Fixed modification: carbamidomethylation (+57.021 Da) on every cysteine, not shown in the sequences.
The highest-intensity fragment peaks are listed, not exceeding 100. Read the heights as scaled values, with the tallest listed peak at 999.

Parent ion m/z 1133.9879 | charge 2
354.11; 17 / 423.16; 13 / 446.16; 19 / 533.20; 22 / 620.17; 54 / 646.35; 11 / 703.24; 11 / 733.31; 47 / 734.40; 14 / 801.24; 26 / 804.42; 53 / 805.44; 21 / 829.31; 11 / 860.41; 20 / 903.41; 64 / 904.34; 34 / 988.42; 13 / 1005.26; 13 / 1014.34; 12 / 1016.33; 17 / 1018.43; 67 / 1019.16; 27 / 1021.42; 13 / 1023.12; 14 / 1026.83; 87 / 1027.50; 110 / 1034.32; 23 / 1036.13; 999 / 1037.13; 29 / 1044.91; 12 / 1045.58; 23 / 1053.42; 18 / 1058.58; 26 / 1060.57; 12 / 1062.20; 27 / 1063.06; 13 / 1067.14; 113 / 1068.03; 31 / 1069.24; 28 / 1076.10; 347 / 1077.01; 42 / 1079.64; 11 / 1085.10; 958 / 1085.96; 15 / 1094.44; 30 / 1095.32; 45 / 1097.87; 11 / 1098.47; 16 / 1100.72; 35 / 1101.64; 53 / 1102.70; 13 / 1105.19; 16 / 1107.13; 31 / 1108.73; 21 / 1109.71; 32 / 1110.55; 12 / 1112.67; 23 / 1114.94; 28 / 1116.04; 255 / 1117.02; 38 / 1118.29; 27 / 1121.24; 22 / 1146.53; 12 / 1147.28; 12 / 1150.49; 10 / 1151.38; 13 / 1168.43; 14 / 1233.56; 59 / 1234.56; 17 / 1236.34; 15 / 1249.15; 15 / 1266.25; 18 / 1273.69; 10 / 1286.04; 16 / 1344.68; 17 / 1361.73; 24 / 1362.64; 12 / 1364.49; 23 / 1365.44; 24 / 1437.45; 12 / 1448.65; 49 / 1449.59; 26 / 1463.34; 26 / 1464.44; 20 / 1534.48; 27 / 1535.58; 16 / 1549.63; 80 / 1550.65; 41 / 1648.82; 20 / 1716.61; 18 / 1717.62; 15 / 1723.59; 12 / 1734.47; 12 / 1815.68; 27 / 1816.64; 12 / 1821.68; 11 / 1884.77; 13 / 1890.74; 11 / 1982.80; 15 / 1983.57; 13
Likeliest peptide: RQS[+79.9663]S[+79.9663]VTSQSQDVASLSSPSR - very strong
Modified residues: phosphorylation on S3 and phosphorylation on S4 | Monoisotopic mass: 2265.9628 Da | Precursor mass error: -0.7 ppm | Cleavages seen: 13 of 19 | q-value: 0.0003
Peak labels: prec-98(2+) = 1085.10 | y15 = 1549.63 | y10 = 1018.43 | y9 = 903.41 | y12 = 1233.56 | b5-98 = 620.17 | y8 = 804.42 | y14 = 1448.65 | y7 = 733.31 | y15 iso1 = 1550.65 | y9 iso1 = 904.34 | y17 = 1815.68 | b13 = 1534.48 | y14 iso1 = 1449.59 | b6-18 = 801.24 | b12-98 = 1365.44 | y13 = 1361.73 | b8 = 1034.32 | b11 = 1364.49 | b9 = 1121.24 | y5 = 533.20 | y8 iso1 = 805.44 | y16 = 1648.82 | b3-98 = 354.11 | y12 iso1 = 1234.56 | b13 iso1 = 1535.58 | y7 iso1 = 734.40 | b10-98 = 1151.38 | y18-98 = 1884.77 | y17 iso1 = 1816.64 | y13 iso1 = 1362.64 | b16 = 1821.68

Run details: Taxonomy: Mus musculus. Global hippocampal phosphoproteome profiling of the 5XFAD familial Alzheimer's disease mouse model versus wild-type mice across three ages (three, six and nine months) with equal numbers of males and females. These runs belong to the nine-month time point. Conditions of this sample: material: hippocampus; time: 9 months of age; extract: TiO2-enriched phosphopeptides. Protease for the digest: trypsin. Spectra from LTQ Orbitrap Elite, fragmentation method CID. MS2 resolution: low (0.5 m/z tolerance).